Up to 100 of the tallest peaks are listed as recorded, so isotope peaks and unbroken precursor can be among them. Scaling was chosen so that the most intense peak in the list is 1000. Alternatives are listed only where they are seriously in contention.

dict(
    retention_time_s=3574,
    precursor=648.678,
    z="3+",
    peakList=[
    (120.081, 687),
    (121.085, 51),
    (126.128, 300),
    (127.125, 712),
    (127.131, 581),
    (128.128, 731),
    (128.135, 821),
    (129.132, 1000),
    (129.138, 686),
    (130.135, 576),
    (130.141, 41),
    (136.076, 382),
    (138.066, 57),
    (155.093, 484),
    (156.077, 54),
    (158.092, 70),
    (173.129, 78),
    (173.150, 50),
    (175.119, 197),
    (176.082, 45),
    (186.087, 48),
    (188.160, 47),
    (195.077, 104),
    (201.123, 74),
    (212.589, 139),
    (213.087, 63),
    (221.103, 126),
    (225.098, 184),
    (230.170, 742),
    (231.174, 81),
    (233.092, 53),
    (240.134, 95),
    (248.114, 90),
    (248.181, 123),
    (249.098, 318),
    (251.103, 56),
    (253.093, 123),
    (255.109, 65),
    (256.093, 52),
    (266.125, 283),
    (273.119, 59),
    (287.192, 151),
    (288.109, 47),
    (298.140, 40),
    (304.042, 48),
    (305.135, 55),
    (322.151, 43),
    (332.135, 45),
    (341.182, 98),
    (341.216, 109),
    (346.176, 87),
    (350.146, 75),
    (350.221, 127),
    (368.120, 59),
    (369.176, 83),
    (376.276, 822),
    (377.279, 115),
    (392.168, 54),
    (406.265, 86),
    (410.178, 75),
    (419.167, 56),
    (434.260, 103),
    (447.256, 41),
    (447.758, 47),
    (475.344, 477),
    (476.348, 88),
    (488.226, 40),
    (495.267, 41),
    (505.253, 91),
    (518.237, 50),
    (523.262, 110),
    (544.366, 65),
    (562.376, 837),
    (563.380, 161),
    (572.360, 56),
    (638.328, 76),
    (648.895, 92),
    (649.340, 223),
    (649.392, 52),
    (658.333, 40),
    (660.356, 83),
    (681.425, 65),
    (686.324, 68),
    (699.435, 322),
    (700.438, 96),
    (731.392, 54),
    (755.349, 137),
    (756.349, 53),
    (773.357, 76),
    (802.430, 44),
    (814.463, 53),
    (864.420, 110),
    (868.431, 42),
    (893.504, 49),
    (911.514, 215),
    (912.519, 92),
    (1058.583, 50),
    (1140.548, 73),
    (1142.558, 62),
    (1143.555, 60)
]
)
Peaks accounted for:
m/z 120.081: imm F
m/z 121.085: imm F isotope
m/z 126.128: reporter ion
m/z 127.125: reporter ion
m/z 127.131: reporter ion
m/z 128.128: reporter ion
m/z 128.135: reporter ion
m/z 129.132: reporter ion
m/z 129.138: reporter ion
m/z 130.135: reporter ion
m/z 130.141: reporter ion
m/z 136.076: imm Y
m/z 158.092: int(QG-CO)
m/z 173.129: int(SL-CO)
m/z 186.087: int(QG)
m/z 201.123: int(SL)
m/z 213.087: int(PD)
m/z 225.098: int(HS)
m/z 230.170: intact tag
m/z 231.174: intact tag isotope
m/z 233.092: int(YS-H2O)
m/z 248.114: b2-H2O+
m/z 249.098: b2-NH3+
m/z 251.103: int(YS)
m/z 253.093: int(DH)
m/z 255.109: int(QGS-H2O)
m/z 266.125: b2+
m/z 273.119: int(QGS)
m/z 305.135: b3-H2O+
m/z 341.216: y4-H2O++
m/z 350.146: int(PDH)
m/z 350.221: y4++
m/z 376.276: y1+
m/z 377.279: y1+ isotope
m/z 392.168: b4-H2O+
m/z 410.178: b4+
m/z 447.256: y6-H2O++
m/z 447.758: y6-H2O++ isotope
m/z 475.344: y2+
m/z 476.348: y2+ isotope
m/z 495.267: a5+
m/z 505.253: b5-H2O+
m/z 523.262: b5+
m/z 544.366: y3-H2O+
m/z 562.376: y3+
m/z 563.380: y3+ isotope
m/z 658.333: a6+
m/z 681.425: y4-H2O+
m/z 686.324: b6+
m/z 699.435: y4+
m/z 700.438: y4+ isotope
m/z 755.349: b7-H2O+
m/z 756.349: b7-H2O+ isotope
m/z 773.357: b7+
m/z 802.430: y12-H2O++
m/z 814.463: y5+
m/z 868.431: b8-H2O+
m/z 893.504: y6-H2O+
m/z 911.514: y6+
m/z 912.519: y6+ isotope
m/z 1058.583: y7+
Plausible peptides:
- HQGSLYSLFPDHSVK[+229.1629] (very strong)
Modified residues: a TMT 6/10/11-plex tag on K15; Elemental formula: C86[13C]4H135N22[15N]O25; Matched intensity: 79%; Cleavages seen: 12 of 14; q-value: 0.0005; Measured neutral mass: 1943.012 Da

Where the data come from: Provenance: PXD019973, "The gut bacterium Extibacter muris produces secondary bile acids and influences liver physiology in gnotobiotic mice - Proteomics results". The sample under study is from Mus musculus. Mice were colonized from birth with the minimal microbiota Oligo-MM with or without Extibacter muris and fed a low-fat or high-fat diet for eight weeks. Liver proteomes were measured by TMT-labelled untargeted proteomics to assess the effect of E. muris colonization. Sample details: material: liver. Digested with trypsin. Which instrument? Q Exactive HF.